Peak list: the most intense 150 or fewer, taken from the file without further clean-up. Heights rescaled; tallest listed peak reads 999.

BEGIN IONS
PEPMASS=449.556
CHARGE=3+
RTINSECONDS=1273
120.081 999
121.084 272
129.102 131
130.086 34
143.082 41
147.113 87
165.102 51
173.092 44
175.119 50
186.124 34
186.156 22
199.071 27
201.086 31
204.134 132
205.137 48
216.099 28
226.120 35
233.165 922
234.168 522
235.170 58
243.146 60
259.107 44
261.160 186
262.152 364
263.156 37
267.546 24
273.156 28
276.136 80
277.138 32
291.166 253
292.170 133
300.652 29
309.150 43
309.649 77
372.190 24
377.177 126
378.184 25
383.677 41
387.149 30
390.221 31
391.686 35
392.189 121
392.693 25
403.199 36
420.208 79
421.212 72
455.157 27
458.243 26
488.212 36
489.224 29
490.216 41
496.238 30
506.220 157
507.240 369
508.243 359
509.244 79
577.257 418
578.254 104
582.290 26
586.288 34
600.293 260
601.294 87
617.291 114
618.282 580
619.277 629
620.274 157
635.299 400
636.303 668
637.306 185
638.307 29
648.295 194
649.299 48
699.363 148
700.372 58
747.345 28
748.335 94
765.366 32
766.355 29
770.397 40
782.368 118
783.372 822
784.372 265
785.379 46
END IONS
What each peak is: 175.119 -> y1 +R, 262.152 -> y2 +S, 377.177 -> y3 +D, 506.220 -> y4 +E, 577.257 -> y5 +A, 648.295 -> y6 +A, 243.146 -> b2 +NK, 372.190 -> b3 +E, 600.293 -> b5 +ID, 300.652 -> b5(2+), 699.363 -> b6 +V, 770.397 -> b7 +A, 488.212 -> y4-18, 226.120 -> b2-17, 582.290 -> b5-18, 578.254 -> b11-17(2+), 387.149 -> internal AAED, 263.156 -> y2 13C, 378.184 -> y3 13C, 601.294 -> b5 13C, 649.299 -> y6 13C, 700.372 -> b6 13C
Sequence: NKEIDVAAEDSR (confident, 99%)
Calculated mass: 1345.6474 Da | From protein: Inter-alpha-trypsin inhibitor heavy chain 3b, tandem duplicate 1 (LOC127372346, A0A8P4KPX1) | Residues: 811-822 | Neutral mass: 1345.646 Da
Apparently also in the isolation window: LFQSESGK, charge 2, m/z 448.23; its peaks: 147.113 -> y1, 204.134 -> y2, 261.160 -> b2, 291.166 -> y3, 420.208 -> y4, 507.240 -> y5, 635.299 -> y6, 782.368 -> y7

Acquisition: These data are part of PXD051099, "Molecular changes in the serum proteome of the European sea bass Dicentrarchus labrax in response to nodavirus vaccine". Species of origin: Dicentrarchus labrax. Sample details: material: blood serum. Protease for the digest: trypsin. These spectra were measured on Orbitrap Exploris 480.